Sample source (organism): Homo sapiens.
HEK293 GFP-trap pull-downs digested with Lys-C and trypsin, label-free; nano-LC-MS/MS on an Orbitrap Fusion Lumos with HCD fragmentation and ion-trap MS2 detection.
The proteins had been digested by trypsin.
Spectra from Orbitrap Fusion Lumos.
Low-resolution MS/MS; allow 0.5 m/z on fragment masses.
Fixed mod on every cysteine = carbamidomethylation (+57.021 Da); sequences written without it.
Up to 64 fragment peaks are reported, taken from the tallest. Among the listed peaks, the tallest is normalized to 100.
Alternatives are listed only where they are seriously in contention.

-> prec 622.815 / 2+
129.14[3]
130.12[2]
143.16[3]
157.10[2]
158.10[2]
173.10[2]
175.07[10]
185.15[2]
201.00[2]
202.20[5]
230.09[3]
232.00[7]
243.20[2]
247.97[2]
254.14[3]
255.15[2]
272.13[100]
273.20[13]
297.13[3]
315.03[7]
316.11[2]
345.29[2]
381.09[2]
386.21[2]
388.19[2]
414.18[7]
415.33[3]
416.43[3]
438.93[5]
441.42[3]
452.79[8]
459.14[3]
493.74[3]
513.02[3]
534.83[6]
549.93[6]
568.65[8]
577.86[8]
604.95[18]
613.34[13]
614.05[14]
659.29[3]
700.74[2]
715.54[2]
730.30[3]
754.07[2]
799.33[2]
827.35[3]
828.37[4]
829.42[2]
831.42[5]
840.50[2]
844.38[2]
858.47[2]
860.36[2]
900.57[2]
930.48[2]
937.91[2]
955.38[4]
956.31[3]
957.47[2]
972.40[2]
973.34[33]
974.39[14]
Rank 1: SALSGGSADLGGPR
ID confidence: 30%
Assigned peaks:
- y1, 175.07
- y4, 386.21
- y1-H2O, 157.10
- a5, 388.19
- y2 or b3, 272.13
- y11 or b12, 973.34
- p-H2O^2, 614.05